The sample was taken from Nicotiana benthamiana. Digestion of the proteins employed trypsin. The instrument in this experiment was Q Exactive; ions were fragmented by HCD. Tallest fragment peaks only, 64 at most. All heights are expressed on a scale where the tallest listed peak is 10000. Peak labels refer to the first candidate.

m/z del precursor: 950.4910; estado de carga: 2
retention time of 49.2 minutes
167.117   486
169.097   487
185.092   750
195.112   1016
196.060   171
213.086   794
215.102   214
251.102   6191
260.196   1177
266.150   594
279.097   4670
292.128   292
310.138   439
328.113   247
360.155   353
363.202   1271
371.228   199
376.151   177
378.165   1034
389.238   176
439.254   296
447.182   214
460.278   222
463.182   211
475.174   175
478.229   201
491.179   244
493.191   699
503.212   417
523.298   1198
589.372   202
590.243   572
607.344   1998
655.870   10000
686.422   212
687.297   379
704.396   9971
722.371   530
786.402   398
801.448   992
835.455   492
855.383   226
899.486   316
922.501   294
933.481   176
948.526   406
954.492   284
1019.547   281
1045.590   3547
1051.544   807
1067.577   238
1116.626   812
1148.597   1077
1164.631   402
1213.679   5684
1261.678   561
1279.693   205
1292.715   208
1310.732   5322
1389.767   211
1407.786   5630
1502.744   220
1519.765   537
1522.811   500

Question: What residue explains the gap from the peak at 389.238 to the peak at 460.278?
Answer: Observed difference: 71.040. Matching residue: alanine (A). Residue mass: 71.037.

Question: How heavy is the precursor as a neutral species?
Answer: Taking the proton mass 1.00728 off the m/z and then multiplying by 2 gives 1898.967 Da.

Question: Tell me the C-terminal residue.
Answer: Lysine (K).

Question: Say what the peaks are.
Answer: int(PP-CO) at 167.117, int(PA) at 169.097, int(DP-CO) at 185.092, int(PP) at 195.112, int(DP) at 213.086, int(VD) at 215.102, a2 at 251.102, y2 at 260.196, int(PPA) at 266.150, b2 at 279.097, int(DPP) at 310.138, b3-H2O at 360.155, int(PPPA) at 363.202, y3-H2O at 371.228, b3 at 378.165, y3 at 389.238, int(PLLD) at 439.254, y4 at 460.278, int(DFAE) at 463.182, b4 at 493.191, y9++ at 523.298, int(PPAPLL) at 589.372, b5 at 590.243, y5 at 607.344, y12++ at 655.870, b6 at 687.297, y13++ at 704.396, y6 at 722.371, y7 at 835.455, b8 at 855.383, y9 at 1045.590, y10 at 1116.626, y11 at 1213.679, y12-H2O at 1292.715, y12 at 1310.732, y13-H2O at 1389.767, y13 at 1407.786, y14 at 1522.811

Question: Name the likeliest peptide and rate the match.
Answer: DYVDPPPAPLLDFAELK (firm, 99%)

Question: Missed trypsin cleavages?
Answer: None were missed.